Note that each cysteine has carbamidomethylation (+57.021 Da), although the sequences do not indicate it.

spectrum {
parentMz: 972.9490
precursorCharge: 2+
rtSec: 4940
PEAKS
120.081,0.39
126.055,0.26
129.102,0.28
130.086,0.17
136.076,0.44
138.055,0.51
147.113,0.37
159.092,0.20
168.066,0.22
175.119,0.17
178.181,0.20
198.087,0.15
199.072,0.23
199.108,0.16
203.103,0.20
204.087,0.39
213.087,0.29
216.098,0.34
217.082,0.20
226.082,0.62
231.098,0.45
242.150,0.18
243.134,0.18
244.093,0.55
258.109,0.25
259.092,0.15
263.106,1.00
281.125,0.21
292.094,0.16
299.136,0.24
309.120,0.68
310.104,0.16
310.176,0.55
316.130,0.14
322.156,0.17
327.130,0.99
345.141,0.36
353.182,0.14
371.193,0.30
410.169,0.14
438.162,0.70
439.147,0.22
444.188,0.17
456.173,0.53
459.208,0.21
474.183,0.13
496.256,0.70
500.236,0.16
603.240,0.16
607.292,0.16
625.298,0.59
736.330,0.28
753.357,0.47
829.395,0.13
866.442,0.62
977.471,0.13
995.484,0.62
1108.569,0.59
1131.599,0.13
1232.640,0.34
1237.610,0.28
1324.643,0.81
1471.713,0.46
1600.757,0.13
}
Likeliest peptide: ENTEFSELELQEWYK
Assignment confidence: confident, 99%
PTMs: none | Formula: C88H125N19O31 | Matched intensity: 70% | Backbone bonds with an ion: 13 of 14 | Protein's organism: Homo sapiens | Precursor neutral mass: 1943.883 Da
Fragment annotation: F immonium (120.081), y1-H2O (129.102), y1-NH3 (130.086), Y immonium (136.076), y1 (147.113), W immonium (159.092), int. SE-H2O (199.072), int. TE-CO (203.103), int. TE-H2O (213.087), a2 (216.098), int. SE (217.082), b2-H2O (226.082), int. TE (231.098), int. LQ (242.150), int. EL (243.134), b2 (244.093), int. QE (258.109), y2 (310.176), int. EW (316.130), b3-H2O (327.130), b3 (345.141), int. ELQ-H2O (353.182), int. ELQ (371.193), int. QEW (444.188), b4-H2O (456.173), int. SELE (459.208), b4 (474.183), y3 (496.256), int. ELQE (500.236), b5-H2O (603.240), y4-H2O (607.292), y4 (625.298), y5-NH3 (736.330), y5 (753.357), y6 (866.442), y7-H2O (977.471), y7 (995.484), y8 (1108.569), y9 (1237.610), y10 (1324.643), y11 (1471.713), y12 (1600.757)

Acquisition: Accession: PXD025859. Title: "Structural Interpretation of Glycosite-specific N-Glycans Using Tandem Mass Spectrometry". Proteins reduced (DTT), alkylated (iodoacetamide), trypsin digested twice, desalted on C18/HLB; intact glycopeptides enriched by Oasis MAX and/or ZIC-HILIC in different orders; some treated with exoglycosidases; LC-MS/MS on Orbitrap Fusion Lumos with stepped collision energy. Sample details: organism: Mus musculus; material: brain; treatment: untreated; extract: MAX glycopeptide enrichment. Proteins were subjected to digestion with trypsin. How were the spectra acquired? On Orbitrap Fusion Lumos, using HCD.